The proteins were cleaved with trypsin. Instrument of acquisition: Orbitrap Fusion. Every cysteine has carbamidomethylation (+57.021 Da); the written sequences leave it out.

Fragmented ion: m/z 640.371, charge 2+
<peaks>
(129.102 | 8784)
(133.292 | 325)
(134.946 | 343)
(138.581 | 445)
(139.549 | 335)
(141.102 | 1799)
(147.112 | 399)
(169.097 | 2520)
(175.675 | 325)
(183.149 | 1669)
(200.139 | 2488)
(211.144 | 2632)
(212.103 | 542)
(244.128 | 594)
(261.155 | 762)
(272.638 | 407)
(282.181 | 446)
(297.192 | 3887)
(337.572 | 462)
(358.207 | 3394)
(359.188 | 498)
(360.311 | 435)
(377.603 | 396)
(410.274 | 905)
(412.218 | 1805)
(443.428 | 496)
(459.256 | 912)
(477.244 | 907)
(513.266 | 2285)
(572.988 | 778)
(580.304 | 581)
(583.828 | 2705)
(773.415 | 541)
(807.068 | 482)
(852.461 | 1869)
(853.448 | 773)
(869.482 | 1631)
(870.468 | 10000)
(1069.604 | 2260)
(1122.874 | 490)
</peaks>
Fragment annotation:
- y8, 870.47
- y1-18, 129.10
- int. PAK, 297.19
- y3, 358.21
- y11^2, 583.83
- b2, 211.14
- int. PA, 169.10
- int. AK, 200.14
- int. PAN[Deamidated]KT, 513.27
- y10, 1069.60
- y8-18, 852.46
- int. KPAN[Deamidated], 412.22
- int. PA-28, 141.10
- a2, 183.15
- y4, 459.26
- b4, 410.27
- y8-17, 853.45
- y2, 261.16
- y2-17, 244.13
- int. PN, 212.10
- y7, 773.42
- b3, 282.18
- y1, 147.11
Sequence: IPAKPAN[Deamidated]KTPNK
Match probability: 90%
Modifications: deamidation on N7
Chemical formula: C57H98N16O17
Cleavages seen: 9 of 11
Measured neutral mass: 1278.727 Da
Residues the ladder does not order: A6-K8